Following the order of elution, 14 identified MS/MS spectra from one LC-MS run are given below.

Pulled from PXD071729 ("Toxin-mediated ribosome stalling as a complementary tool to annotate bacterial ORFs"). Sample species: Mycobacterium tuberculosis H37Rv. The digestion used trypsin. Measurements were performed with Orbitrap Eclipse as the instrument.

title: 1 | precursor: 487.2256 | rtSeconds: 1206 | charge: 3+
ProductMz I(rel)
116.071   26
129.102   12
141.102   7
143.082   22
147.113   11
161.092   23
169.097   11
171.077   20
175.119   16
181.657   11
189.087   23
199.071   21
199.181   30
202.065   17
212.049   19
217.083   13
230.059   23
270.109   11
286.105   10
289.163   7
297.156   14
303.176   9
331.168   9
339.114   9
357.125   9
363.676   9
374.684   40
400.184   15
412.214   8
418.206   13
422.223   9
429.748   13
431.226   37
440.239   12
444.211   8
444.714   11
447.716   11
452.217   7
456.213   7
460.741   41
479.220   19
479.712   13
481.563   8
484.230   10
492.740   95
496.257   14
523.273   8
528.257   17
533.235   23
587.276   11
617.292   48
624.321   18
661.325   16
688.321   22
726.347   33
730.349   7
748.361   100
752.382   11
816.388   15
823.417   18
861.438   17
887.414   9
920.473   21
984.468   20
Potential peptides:
#1 STDTAPAQTM[Oxidation]HAGR, probability 99%
Precursor error: +1.9 ppm; Stretches of unproven order: S1-T2, D3-T4, A12-G13
Peak assignments:
mz,ion
161.092,a2
171.077,b2-H2O
175.119,y1
189.087,b2
286.105,b3-H2O
297.156,internal-PAQ
303.176,y3
400.184,y7-NH3 2+
412.214,y8-CH4SO 2+
440.239,y4
444.211,y8 2+
460.741,y9-CH4SO 2+
484.230,y9-NH3 2+
492.740,y9 2+
496.257,y10-CH4SO 2+
523.273,y5-CH4SO
528.257,y10 2+
587.276,y5
624.321,y6-CH4SO
688.321,y6
752.382,y7-CH4SO
816.388,y7
823.417,y8-CH4SO
887.414,y8
920.473,y9-CH4SO
984.468,y9

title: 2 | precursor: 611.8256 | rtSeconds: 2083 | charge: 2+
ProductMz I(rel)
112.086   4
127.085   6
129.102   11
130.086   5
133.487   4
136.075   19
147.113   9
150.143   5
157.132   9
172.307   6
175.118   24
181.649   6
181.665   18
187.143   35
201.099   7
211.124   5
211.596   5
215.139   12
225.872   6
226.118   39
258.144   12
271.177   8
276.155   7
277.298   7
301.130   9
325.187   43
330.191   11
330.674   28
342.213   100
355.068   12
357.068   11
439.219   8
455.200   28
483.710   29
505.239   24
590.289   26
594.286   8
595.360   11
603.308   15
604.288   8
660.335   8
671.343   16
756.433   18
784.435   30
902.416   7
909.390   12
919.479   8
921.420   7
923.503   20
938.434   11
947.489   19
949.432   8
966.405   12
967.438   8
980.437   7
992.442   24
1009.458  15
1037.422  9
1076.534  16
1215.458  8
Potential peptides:
#1 LRETGNIYEK, probability 90%
Precursor error: +1.1 ppm; Stretches of unproven order: L1-N6
Peak assignments:
mz,ion
112.086,Imm-R-NH3
129.102,y1-H2O
130.086,y1-NH3
136.075,Imm-Y
147.113,y1
258.144,y2-H2O
276.155,y2
439.219,y3
603.308,prec-NH3 2+
671.343,b6
756.433,a7
784.435,b7
947.489,b8
1076.534,b9

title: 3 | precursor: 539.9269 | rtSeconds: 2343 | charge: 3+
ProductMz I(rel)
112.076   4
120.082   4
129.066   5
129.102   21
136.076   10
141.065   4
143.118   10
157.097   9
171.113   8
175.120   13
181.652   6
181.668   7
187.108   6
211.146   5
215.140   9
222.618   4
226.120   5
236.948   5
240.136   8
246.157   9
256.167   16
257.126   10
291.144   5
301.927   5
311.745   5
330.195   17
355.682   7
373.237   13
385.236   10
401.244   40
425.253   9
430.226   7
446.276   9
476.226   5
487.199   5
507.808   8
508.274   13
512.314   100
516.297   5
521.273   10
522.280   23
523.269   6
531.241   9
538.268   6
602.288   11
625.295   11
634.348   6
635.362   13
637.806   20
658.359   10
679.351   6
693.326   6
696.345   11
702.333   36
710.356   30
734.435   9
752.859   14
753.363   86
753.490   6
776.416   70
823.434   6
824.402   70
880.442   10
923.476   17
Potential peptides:
#1 LTEAGC[Carbamidomethyl]GRDPDSAIR, probability 90%
Precursor error: +0.7 ppm; Stretches of unproven order: G5-D9, P10-D11, S12-I14
Peak assignments:
mz,ion
175.120,y1
215.140,b2
446.276,y4
602.288,y11 2+
637.806,y12 2+
658.359,y6
693.326,y13-H2O 2+
702.333,y13 2+
752.859,y14 2+

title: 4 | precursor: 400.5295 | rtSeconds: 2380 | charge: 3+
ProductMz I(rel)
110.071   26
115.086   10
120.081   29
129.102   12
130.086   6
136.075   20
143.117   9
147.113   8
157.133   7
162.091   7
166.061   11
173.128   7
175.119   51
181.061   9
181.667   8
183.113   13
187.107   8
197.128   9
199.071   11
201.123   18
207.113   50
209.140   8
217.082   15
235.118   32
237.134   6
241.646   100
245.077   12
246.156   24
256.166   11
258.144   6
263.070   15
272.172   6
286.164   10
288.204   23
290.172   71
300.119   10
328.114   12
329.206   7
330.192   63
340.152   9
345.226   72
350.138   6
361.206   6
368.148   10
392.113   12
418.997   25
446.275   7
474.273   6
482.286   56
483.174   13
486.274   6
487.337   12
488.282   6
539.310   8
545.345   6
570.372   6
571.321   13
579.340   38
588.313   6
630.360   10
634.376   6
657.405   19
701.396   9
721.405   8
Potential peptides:
#1 SFDESM[Oxidation]ALRK, probability 90%
Precursor error: +1.2 ppm; Stretches of unproven order: S1-D3, A7-R9
Peak assignments:
mz,ion
120.081,Imm-F
129.102,y1-H2O
130.086,y1-NH3
147.113,y1
207.113,a2
329.206,y6-CH4SO 2+
350.138,b3
361.206,y6 2+
487.337,y4
570.372,y5-CH4SO
634.376,y5
657.405,y6-CH4SO
721.405,y6

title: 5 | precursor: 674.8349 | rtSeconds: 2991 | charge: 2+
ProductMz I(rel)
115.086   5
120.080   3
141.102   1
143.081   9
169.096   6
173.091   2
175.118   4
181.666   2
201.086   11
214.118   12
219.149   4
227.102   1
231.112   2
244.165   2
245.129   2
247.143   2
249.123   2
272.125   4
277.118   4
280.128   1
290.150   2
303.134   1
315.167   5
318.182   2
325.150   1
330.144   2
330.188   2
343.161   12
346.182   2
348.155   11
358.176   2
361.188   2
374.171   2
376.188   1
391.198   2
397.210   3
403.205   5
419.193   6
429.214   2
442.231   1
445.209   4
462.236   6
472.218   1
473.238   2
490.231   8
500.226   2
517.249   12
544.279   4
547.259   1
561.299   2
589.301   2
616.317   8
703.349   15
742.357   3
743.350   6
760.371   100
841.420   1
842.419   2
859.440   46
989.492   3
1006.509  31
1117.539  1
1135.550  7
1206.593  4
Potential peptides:
#1 AAAEFVGSVNGGNR, probability 99%
Precursor error: +1.6 ppm; Stretches of unproven order: G12-N13
Peak assignments:
mz,ion
115.086,a2
120.080,Imm-F
143.081,b2
173.091,internal-AE-CO
175.118,y1
201.086,internal-AE
214.118,b3
219.149,internal-FV-CO
247.143,internal-FV
249.123,internal-EF-CO
272.125,internal-AAE
277.118,internal-EF
315.167,a4
325.150,b4-H2O
330.144,internal-AEF-H2O
343.161,b4
346.182,y3
348.155,internal-AEF
358.176,internal-EFV-H2O
376.188,internal-EFV
391.198,internal-FVGS
403.205,y4
419.193,internal-AAEF
462.236,a5
472.218,b5-H2O
490.231,b5
500.226,y5-NH3
517.249,y5
589.301,b6
616.317,y6
703.349,y7
742.357,y8-H2O
743.350,y8-NH3
760.371,y8
841.420,y9-H2O
842.419,y9-NH3
859.440,y9
989.492,y10-NH3
1006.509,y10
1117.539,y11-H2O
1135.550,y11
1206.593,y12

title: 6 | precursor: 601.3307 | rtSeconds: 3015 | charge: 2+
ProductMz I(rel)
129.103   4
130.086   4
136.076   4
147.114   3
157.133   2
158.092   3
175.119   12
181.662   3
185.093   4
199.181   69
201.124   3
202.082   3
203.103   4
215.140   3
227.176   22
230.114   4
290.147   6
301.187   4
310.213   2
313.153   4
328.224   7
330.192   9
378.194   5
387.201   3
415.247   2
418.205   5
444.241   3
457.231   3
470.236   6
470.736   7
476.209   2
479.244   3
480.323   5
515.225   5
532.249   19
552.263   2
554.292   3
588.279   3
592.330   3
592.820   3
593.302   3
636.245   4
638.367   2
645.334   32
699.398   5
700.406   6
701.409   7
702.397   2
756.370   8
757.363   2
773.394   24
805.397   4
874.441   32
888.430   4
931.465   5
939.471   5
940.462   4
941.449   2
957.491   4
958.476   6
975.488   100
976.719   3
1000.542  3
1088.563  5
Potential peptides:
#1 LITTQLNNER, probability 99%
Precursor error: +0.5 ppm; Stretches of unproven order: N8-E9
Peak assignments:
mz,ion
158.092,y1-NH3
175.119,y1
185.093,internal-TT-H2O
199.181,a2
203.103,internal-TT
215.140,internal-IT
227.176,b2
230.114,internal-TQ
310.213,b3-H2O
328.224,b3
378.194,y6-H2O 2+
387.201,y6 2+
418.205,y3
470.236,internal-QLNN
479.244,y8-H2O 2+
515.225,y4-NH3
532.249,y4
592.330,prec-H2O 2+
592.820,prec-NH3 2+
645.334,y5
756.370,y6-NH3
773.394,y6
874.441,y7
975.488,y8
1088.563,y9

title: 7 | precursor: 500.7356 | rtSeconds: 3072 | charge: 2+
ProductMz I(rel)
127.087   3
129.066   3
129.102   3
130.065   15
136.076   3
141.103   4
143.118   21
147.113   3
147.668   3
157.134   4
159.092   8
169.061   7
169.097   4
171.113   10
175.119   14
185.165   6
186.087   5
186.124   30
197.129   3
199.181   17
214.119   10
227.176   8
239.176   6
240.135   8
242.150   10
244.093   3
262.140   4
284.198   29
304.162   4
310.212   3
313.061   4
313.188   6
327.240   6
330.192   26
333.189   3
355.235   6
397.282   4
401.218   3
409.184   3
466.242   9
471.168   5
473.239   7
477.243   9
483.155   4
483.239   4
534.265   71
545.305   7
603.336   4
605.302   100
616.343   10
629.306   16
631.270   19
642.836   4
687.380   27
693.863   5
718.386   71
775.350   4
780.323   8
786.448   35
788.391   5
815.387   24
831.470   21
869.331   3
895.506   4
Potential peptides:
#1 GQWYYQR, probability 90%
Precursor error: +0.4 ppm; Stretches of unproven order: G1-Q2, Y5-Q6
Peak assignments:
mz,ion
136.076,Imm-Y
159.092,Imm-W
169.061,b2-NH3
175.119,y1
186.087,b2
466.242,y3
629.306,y4
815.387,y5
Apparently also in the isolation window: GIILAGGSGTR, charge 2, m/z 501.29; its peaks: b2 171.113, b3 284.198, y3 333.189, b4 397.282, y5 477.243, y6 534.265, y7 605.302, y8 718.386, y9 831.470

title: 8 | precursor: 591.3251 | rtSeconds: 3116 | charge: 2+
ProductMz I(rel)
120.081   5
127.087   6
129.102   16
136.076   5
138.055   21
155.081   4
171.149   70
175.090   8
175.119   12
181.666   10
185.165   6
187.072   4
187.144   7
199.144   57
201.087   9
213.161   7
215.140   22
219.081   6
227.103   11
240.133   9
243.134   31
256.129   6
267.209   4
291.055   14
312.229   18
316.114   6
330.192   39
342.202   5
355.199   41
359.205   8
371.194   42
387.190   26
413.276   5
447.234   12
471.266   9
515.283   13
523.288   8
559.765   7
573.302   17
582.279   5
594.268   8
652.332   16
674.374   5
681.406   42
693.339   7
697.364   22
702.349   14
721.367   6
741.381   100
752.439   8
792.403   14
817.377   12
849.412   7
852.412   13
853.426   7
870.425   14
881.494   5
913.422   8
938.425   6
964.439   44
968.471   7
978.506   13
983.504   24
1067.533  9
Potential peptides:
#1 VVLEPEKPAEA, probability 99%
Precursor error: +1.4 ppm; Stretches of unproven order: P5-E6, P8-A11
Peak assignments:
mz,ion
171.149,a2
199.144,b2
201.087,y2-H2O
312.229,b3
342.202,internal-VLE
355.199,internal-PEK
371.194,y7 2+
387.190,y4
515.283,y5
523.288,internal-PEKPA
652.332,internal-PEKPAE
741.381,y7
852.412,y8-H2O
870.425,y8
983.504,y9

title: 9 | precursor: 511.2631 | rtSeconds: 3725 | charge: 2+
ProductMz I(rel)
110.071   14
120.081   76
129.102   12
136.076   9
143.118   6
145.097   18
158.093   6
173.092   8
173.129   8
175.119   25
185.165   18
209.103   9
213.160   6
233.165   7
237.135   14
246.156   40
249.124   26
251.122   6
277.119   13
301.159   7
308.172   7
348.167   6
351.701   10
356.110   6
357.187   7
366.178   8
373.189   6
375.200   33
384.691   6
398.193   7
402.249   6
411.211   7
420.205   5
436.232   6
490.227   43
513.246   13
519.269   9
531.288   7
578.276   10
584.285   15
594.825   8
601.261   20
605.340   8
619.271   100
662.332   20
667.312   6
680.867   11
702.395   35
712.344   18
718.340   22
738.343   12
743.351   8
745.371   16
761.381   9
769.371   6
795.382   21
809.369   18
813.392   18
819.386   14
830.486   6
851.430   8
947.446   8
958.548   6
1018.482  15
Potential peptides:
#1 VLM[Oxidation]MELNR, probability 90%
Precursor error: +2.0 ppm; Stretches of unproven order: V1-L2, L6-N7
Peak assignments:
mz,ion
158.093,y1-NH3
175.119,y1
185.165,a2
213.160,b2
402.249,y3
531.288,y4
662.332,y5
745.371,y6-CH4SO
809.369,y6
Apparently also in the isolation window: FEVHAQTVEDEAR, charge 3, m/z 510.91; its peaks: y2 246.156, b2 277.119, y3 375.200, y4 490.227, b4 513.246, b5 584.285, y5 619.271, b6 712.344, y6 718.340, b7 813.392, y7 819.386, y8 947.446, y9 1018.482

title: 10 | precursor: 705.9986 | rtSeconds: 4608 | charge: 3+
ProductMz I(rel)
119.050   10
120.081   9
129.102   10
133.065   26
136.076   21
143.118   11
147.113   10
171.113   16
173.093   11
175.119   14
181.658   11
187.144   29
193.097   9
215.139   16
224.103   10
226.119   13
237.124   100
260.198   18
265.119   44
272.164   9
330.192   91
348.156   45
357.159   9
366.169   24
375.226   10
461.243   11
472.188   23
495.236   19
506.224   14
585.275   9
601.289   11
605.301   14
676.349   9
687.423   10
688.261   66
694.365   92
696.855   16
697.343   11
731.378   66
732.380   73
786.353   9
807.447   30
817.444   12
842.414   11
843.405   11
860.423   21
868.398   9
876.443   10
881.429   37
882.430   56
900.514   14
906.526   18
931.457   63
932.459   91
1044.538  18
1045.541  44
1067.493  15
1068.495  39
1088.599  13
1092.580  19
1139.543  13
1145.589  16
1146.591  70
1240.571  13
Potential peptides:
#1 NHYPQDIEATAAEASPM[Oxidation]VR, probability 90%
Precursor error: +2.3 ppm; Stretches of unproven order: N1-I7, E8-A9, A12-E13, S15-V18
Peak assignments:
mz,ion
136.076,Imm-Y
175.119,y1
585.275,b10 2+
605.301,y5
676.349,y6
842.414,y16-H2O 2+
868.398,b7
876.443,y8
1068.495,b9
1240.571,b11
Apparently also in the isolation window: TYTIAEPC[Carbamidomethyl]VDIK, charge 2, m/z 705.35; its peaks: y1 147.113, y2 260.198, b2 265.119, b3 366.169, y3 375.226, y6 731.378, y7 860.423, y8 931.457, y9 1044.538, y10 1145.589

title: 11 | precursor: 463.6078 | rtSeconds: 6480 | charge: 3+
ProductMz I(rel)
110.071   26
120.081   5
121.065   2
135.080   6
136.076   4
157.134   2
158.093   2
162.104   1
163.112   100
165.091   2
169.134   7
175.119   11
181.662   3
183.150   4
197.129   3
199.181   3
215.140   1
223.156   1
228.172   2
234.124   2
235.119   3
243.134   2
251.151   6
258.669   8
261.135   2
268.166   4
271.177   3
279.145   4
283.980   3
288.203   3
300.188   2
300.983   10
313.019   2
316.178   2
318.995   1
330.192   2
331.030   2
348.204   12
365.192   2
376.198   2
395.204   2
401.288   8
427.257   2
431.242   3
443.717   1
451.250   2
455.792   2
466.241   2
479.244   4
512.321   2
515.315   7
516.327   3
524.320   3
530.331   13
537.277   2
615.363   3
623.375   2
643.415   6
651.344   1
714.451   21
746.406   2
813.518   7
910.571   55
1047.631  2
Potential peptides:
#1 MPLHPVAIELLR, probability 99%
Precursor error: +0.4 ppm; Stretches of unproven order: M1-L3
Peak assignments:
mz,ion
110.071,Imm-H
158.093,y1-NH3
169.134,internal-PV-CO
175.119,y1
197.129,internal-PV
215.140,internal-IE-CO
223.156,internal-LH-CO
235.119,internal-HP
243.134,internal-IE
251.151,internal-LH
268.166,internal-PVA
271.177,y2-NH3
288.203,y2
348.204,internal-PLH
401.288,y3
427.257,internal-AIEL
451.250,a4
455.792,y8 2+
479.244,b4
512.321,y4-H2O
515.315,y9-H2O 2+
524.320,y9 2+
530.331,y4
615.363,internal-PLHPVA
623.375,internal-PVAIEL
643.415,y5
714.451,y6
746.406,b7
813.518,y7
910.571,y8
1047.631,y9

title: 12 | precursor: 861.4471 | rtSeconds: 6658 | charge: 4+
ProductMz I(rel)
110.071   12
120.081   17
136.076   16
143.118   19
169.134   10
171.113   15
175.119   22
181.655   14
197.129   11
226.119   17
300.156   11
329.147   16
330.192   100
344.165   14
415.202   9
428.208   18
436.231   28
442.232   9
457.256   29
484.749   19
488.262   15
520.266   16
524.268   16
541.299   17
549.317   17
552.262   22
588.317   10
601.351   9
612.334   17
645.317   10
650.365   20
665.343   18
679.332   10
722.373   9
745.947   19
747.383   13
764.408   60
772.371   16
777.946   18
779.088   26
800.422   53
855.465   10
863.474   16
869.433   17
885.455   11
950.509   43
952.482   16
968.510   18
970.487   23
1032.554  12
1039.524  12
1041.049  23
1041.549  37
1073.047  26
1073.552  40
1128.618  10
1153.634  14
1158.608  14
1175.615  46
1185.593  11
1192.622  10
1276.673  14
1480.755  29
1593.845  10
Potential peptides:
#1 VAEQIAC[Carbamidomethyl]LTAAGIPVM[Oxidation]AHIGFTPQSVNTLGGFR, probability 99%
Precursor error: +1.6 ppm; Stretches of unproven order: V1-A2, T9-G12, P14-H18, G20-F21, P23-Q24, G30-F32
Peak assignments:
mz,ion
110.071,Imm-H
120.081,Imm-F
143.118,a2
169.134,internal-PV-CO
171.113,b2
175.119,y1
197.129,internal-PV
226.119,internal-PQ
300.156,b3
329.147,internal-AEQ
344.165,internal-PVM[Oxidation]
415.202,internal-PVM[Oxidation]A
428.208,b4
436.231,y4
442.232,internal-AEQI
524.268,b5-NH3
541.299,b5
549.317,y5
552.262,internal-PVM[Oxidation]AH
588.317,y11 2+
612.334,b6
650.365,y6
665.343,internal-PVM[Oxidation]AHI
747.383,y7-NH3
764.408,y7
772.371,b7
863.474,y8
885.455,b8
950.509,y9
1039.524,b10-H2O
1041.049,y20-CH4SO 2+
1041.549,y20-CH4SO 2+ M+1
1073.047,y20 2+
1073.552,y20 2+ M+1
1158.608,y11-NH3
1175.615,y11
1185.593,b12
1276.673,y12
1480.755,y14
1593.845,y15

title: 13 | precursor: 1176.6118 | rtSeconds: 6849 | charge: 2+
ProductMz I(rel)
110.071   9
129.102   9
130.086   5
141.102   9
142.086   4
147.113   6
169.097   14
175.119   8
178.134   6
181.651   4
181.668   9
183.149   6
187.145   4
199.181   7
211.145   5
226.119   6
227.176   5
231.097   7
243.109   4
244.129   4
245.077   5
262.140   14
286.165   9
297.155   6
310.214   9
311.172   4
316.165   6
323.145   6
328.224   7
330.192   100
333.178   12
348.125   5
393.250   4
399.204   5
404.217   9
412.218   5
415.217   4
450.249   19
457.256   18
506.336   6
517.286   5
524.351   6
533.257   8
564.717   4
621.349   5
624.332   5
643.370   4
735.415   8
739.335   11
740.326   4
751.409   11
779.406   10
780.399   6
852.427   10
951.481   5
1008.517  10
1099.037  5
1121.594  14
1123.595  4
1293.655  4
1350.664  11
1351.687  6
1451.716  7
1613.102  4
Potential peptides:
#1 ILTEANHPLVTLVATMDEAADK, probability 90%
Precursor error: +2.0 ppm; Stretches of unproven order: E4-H7, P8-D17
Peak assignments:
mz,ion
110.071,Imm-H
129.102,y1-H2O
130.086,y1-NH3
147.113,y1
199.181,a2
227.176,b2
244.129,y2-H2O
262.140,y2
310.214,b3-H2O
323.145,internal-ANH
328.224,b3
333.178,y3
348.125,internal-TMD
404.217,y4
415.217,internal-LTEA
533.257,y5
624.332,b6-H2O
751.409,a7
779.406,b7
Apparently also in the isolation window: GNAINTVGELPAVGSPAPAFTLTGGDLGVISSDQFR, charge 3, m/z 1176.94; its peaks: y1 175.119, b3 243.109, y3 450.249, y6 739.335, y7 852.427, y9 1008.517, y10 1121.594, y12 1293.655, y13 1350.664, y14 1451.716

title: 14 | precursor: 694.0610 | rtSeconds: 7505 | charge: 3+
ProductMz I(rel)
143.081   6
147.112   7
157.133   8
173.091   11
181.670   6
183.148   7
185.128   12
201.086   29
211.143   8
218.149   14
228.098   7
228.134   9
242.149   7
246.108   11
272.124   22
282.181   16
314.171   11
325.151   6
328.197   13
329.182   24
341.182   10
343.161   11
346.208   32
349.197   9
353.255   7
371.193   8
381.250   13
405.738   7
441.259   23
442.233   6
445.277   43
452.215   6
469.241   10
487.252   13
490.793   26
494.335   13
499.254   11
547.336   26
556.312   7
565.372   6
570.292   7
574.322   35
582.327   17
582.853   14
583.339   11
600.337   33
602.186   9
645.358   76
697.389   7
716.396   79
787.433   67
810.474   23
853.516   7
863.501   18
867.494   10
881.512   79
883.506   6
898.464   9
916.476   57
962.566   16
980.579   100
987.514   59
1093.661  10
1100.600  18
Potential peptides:
#1 TGSLQLPLAVLAEAAAEVQAK, probability 99%
Precursor error: +1.7 ppm; Stretches of unproven order: T1-S3, L4-Q5
Peak assignments:
mz,ion
143.081,internal-AA
147.112,y1
157.133,internal-LA-CO
173.091,internal-AE-CO
183.148,internal-LP-CO
185.128,internal-LA
201.086,internal-AE
211.143,internal-LP
218.149,y2
228.098,b3-H2O
228.134,internal-VQ
242.149,internal-LQ
246.108,b3
272.124,internal-AEA
282.181,internal-PLA
314.171,internal-LAE
328.197,y3-H2O
329.182,y3-NH3
341.182,b4-H2O
343.161,internal-AEAA
346.208,y3
371.193,internal-AAEV
381.250,internal-PLAV
445.277,y4
469.241,b5-H2O
487.252,b5
494.335,internal-PLAVL
556.312,y5-H2O
565.372,internal-PLAVLA
574.322,y5
582.327,b6-H2O
600.337,b6
645.358,y6
697.389,b7
716.396,y7
787.433,y8
810.474,b8
853.516,a9
863.501,b9-H2O
881.512,b9
898.464,y9-H2O
916.476,y9
962.566,b10-H2O
980.579,b10
987.514,y10
1093.661,b11
1100.600,y11